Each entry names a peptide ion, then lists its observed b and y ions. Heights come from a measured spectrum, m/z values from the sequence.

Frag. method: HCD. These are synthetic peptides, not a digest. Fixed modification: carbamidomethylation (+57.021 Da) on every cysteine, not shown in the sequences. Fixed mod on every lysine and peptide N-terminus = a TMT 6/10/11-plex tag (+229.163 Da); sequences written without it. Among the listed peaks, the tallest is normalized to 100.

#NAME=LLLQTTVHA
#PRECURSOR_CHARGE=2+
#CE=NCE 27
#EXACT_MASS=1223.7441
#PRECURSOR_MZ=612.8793
m/e,Abund %,label
227.114,100,y2+
326.182,8,y3+
568.355,92,b8++
899.576,23,b6+
998.645,62,b7+

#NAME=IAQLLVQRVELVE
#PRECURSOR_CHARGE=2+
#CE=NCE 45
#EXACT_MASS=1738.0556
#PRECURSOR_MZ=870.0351
m/e,Abund %,label
148.060,9,y1+
247.129,9,y2+
343.254,87,b1+
414.291,63,b2+
542.350,100,b3+
576.377,14,b8++
625.911,3,b9++
655.434,85,b4+
690.432,14,b10++
744.425,6,y6+
746.974,2,b11++
768.518,71,b5+
796.508,2,b12++
867.586,25,b6+
872.484,4,y7+
971.552,6,y8+
995.645,7,b7+
1084.636,7,y9+
1197.720,8,y10+
1325.779,4,y11+
1396.816,10,y12+

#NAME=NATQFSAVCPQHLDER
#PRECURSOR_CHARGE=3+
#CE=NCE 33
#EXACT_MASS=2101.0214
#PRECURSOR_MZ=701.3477
m/e,Abund %,label
175.119,13,y1+
304.162,86,y2+
335.169,9,y5++
344.213,4,b1+
415.250,11,b2+
419.188,10,y3+
447.725,21,y7++
516.298,21,b3+
527.740,20,y8++
532.273,13,y4+
577.275,3,y9++
612.793,2,y10++
644.357,68,b4+
669.331,28,y5+
785.885,3,b12++
791.425,21,b5+
797.390,7,y6+
842.427,3,b13++
878.457,20,b6+
894.443,100,y7+
899.941,17,b14++
949.494,45,b7+
1048.562,22,b8+
1054.474,40,y8+
1153.542,14,y9+
1208.593,8,b9+
1224.579,5,y10+
1311.611,7,y11+